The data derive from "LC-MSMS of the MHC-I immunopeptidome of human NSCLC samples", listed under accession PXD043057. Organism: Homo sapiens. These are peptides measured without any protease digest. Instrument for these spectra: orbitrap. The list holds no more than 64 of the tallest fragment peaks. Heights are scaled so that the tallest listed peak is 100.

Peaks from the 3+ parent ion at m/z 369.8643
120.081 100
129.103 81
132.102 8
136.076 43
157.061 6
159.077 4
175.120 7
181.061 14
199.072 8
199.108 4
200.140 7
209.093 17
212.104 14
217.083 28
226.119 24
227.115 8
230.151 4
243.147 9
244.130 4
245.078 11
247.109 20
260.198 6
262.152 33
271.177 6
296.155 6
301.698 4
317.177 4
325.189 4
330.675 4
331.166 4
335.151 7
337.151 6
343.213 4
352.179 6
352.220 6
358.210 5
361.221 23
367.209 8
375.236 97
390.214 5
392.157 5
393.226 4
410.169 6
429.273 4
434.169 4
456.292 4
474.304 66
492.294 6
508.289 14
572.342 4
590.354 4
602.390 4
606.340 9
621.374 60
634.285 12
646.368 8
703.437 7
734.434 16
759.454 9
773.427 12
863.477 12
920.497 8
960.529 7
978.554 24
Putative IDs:
- DENKFVSRL 0.99
Modifications: none
Elemental formula: C48H78N14O16
Precursor mass error: -0.9 ppm
Explained intensity: 43%
Species: Homo sapiens
Neutral mass: 1106.571 Da
Fragment assignments: 120.081 imm(F) | 132.102 y1 | 217.083 a2 | 243.147 internal NK | 245.078 b2 | 271.177 y2-NH3 | 358.210 y3-NH3 | 375.236 y3 | 390.214 internal NKF | 456.292 y4-H2O | 474.304 y4 | 621.374 y5 | 634.285 b5